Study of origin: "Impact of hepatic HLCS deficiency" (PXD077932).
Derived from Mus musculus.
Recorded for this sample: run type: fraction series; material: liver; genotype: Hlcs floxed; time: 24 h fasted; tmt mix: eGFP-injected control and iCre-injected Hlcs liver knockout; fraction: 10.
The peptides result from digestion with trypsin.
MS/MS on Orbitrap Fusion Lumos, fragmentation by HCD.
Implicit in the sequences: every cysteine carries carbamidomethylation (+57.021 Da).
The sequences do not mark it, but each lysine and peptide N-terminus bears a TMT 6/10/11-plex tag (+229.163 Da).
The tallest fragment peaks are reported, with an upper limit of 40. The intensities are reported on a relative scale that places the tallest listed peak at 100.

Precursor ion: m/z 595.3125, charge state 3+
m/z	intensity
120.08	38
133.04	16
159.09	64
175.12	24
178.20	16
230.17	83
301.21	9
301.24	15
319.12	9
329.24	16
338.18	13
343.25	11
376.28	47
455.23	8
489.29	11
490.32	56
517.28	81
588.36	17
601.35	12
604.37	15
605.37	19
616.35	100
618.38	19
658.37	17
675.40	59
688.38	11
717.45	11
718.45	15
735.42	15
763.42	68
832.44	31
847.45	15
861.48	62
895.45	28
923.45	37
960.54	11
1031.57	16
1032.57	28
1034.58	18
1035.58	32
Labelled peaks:
m/z 376.28: y1 +K
m/z 490.32: y2 +N
m/z 618.38: y3 +Q
m/z 675.40: y4 +G
m/z 861.48: y5 +W
m/z 301.21: b1 +A
m/z 517.28: b3 +SE
m/z 616.35: b4 +V
m/z 763.42: b5 +F
m/z 923.45: b6 +C
m/z 601.35: y3-17
m/z 658.37: y4-17
m/z 489.29: a3
m/z 588.36: a4
m/z 735.42: a5
m/z 895.45: a6
m/z 120.08: imm F
m/z 133.04: imm C(cam)
m/z 159.09: imm W
m/z 230.17: intact tag
Shortlist:
- ASEVFCWGQNK (prob. 99%)
Modifications: only the fixed ones
Calculated monoisotopic mass: 1782.9129 Da
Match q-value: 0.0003
Precursor neutral mass: 1782.916 Da